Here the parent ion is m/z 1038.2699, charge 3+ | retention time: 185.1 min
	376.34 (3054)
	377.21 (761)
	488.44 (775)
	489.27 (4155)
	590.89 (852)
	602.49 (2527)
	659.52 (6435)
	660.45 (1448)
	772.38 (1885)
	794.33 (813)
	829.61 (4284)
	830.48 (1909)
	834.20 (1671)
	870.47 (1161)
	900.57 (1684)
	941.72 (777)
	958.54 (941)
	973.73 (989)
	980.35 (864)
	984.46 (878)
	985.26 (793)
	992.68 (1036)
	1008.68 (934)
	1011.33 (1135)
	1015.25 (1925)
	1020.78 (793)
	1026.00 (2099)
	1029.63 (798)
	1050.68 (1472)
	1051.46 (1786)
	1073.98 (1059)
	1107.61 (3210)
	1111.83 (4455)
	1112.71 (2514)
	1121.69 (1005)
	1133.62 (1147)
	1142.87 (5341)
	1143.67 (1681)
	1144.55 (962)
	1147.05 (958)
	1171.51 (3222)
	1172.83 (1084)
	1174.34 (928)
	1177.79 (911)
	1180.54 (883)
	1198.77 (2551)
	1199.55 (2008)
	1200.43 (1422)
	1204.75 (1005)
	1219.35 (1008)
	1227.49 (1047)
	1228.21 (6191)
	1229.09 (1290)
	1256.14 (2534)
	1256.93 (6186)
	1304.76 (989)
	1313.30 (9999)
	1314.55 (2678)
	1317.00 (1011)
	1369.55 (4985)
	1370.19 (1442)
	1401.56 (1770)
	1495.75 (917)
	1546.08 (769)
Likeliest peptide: (+229.16)-EIIQ(+0.98)GVQLSPAEYQEIALAGLGLLK(+229.16), medium; alternatively (+229.16)-EIIQGVQ(+0.98)LSPAEYQEIALAGLGLLK(+229.16), very low
Measured neutral mass: 3111.788 Da
Fragment ions, taking the likeliest candidate: 376.34 is y1, 489.27 is y2, 602.49 is y3, 659.52 is y4, 829.61 is y6, 900.57 is y7, 870.47 is b6, 1111.83 is b8, 1198.77 is b9, 1495.75 is b12, 1015.25 is b16²⁺, 1050.68 is b17²⁺, 1142.87 is b19²⁺, 1369.55 is b24²⁺, 992.68 is y17-H2O²⁺, 1133.62 is b19-H2O²⁺, 958.54 is b15²⁺ or y16²⁺, 1171.51 is b20²⁺ or y20²⁺, 377.21 is y1 iso1, 660.45 is y4 iso1, 830.48 is y6 iso1, 1112.71 is b8 iso1

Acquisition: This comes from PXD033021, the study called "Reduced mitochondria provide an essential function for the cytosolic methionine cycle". The sample was taken from Paratrimastix pyriformis. Recorded for this sample: material: cells; tmt channels: differential centrifugation subcellular fractions (LOPIT). enzyme=trypsin. Fragmentation: CID; instrument: Orbitrap Fusion. Fragment tolerance: 0.5 m/z.